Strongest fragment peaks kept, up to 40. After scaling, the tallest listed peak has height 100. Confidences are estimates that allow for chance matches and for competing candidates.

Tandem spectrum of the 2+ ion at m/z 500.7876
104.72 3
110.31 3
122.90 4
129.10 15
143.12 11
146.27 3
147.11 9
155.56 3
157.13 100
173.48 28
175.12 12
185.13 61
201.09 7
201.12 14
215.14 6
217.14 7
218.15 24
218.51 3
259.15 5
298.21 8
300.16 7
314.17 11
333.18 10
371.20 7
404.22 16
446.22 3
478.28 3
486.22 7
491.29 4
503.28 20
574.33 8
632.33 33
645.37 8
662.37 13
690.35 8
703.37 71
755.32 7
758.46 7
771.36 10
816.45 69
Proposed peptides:
* AIIAEVADAK (0.99)
Mods: none
Elemental formula: C44H77N11O15
Calculated monoisotopic mass: 999.5601 Da
Precursor error: +0.6 ppm
Share of listed intensity explained: 74%
Species: Nitratidesulfovibrio vulgaris
Ion assignments: 129.10 = y1-H2O, 147.11 = y1, 157.13 = a2, 185.13 = b2, 201.09 = AE internal, 201.12 = y2-NH3, 218.15 = y2, 298.21 = b3, 300.16 = AEV internal, 314.17 = IAE internal, 333.18 = y3, 371.20 = AEVA internal, 404.22 = y4, 503.28 = y5, 632.33 = y6, 703.37 = y7, 816.45 = y8

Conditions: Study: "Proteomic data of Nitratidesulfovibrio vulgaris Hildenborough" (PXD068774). The sample analysed here came from Nitratidesulfovibrio vulgaris str. Hildenborough. Experimental condition: strain: Hildenborough DSM 644; material: whole cell pellet; treatment: no sulfamethoxazole; dose: 0 µM; medium: hydrogen, acetate, sulfate; time: day 31, late stationary phase; extract: tryptic digest of crude extract. Cleaved with trypsin. Data were collected with HCD fragmentation on Orbitrap Fusion.